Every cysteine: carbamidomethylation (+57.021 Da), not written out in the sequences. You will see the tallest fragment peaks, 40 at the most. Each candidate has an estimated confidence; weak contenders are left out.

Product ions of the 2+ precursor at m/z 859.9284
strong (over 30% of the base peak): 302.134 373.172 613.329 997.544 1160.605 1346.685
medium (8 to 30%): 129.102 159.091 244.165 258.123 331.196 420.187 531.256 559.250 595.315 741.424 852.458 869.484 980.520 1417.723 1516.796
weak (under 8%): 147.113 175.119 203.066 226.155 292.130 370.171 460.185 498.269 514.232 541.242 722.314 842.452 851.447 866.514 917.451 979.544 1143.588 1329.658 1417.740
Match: SDVAWYQQKPGQSPK
Reliability: almost certain
Modified residues: none
Error: -0.1 ppm
Cleavages seen: 11 of 14
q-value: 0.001
Protein's organism: Mus musculus
Termini: one end was not made by the enzyme
Annotated peaks: 129.102 -> y1-H2O, 147.113 -> y1, 159.091 -> W immonium, 203.066 -> b2, 226.155 -> y2-H2O, 244.165 -> y2, 258.123 -> int. AW, 292.130 -> int. YQ, 302.134 -> b3, 331.196 -> y3, 370.171 -> int. PGQS, 373.172 -> b4, 420.187 -> int. YQQ, 498.269 -> y5-H2O, 531.256 -> a5, 541.242 -> b5-H2O, 559.250 -> b5, 595.315 -> y6-H2O, 613.329 -> y6, 722.314 -> b6, 741.424 -> y7, 852.458 -> y8-NH3, 869.484 -> y8, 980.520 -> y9-NH3, 997.544 -> y9, 1143.588 -> y10-NH3, 1160.605 -> y10, 1329.658 -> y11-NH3, 1346.685 -> y11, 1417.723 -> y12, 1516.796 -> y13

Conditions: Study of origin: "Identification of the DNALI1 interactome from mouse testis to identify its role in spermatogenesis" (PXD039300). Sample organism: Mus musculus. Conditions of this sample: material: testis; genotype: wild type; treatment: anti-DNALI1 immunoprecipitation; extract: anti-DNALI1 immunoprecipitate; method: Orbitrap Fusion HCD DDA. The protease used was trypsin. Fragment m/z values are singly charged equivalents where a charge could be assigned, and as recorded otherwise.